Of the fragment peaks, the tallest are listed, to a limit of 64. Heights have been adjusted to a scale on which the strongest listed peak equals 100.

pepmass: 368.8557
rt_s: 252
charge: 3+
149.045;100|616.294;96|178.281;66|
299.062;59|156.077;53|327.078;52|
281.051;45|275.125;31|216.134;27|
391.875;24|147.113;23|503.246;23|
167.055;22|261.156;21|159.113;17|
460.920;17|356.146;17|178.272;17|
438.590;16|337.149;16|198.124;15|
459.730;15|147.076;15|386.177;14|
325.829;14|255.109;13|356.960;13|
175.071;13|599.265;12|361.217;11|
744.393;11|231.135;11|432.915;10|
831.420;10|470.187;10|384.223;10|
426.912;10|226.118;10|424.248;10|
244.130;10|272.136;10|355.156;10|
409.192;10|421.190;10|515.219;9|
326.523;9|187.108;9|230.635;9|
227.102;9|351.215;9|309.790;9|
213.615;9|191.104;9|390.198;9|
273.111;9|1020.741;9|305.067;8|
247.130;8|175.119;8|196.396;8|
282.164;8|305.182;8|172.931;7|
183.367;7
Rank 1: VSSSKPEENK [high, 99%]
Precursor error: -0.5 ppm
Intensity explained: 24%
What each peak is: 147.113 y1 | 159.113 a2 | 187.108 b2 | 244.130 y2-NH3 | 261.156 y2 | 356.146 internal PEE | 390.198 y3 | 459.730 y8++ | 470.187 internal PEEN | 503.246 y9++ | 599.265 y5-NH3 | 616.294 y5 | 744.393 y6 | 831.420 y7

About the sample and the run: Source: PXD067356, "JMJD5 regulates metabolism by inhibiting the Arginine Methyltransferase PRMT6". Species listed for the study: Homo sapiens and Mus musculus. The study asks how the dioxygenase JMJD5 acts on its targets and identifies arginine hydroxylation of ISY1, which then inhibits PRMT6. These runs analyse ISY1 in the presence of wild-type or catalytically dead JMJD5, in triplicate, presumably to detect the JMJD5-dependent hydroxylation. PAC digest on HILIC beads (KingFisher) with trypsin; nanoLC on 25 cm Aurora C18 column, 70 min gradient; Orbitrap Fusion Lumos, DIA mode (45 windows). Protease used: trypsin. MS/MS on Orbitrap Fusion Lumos, fragmentation by HCD.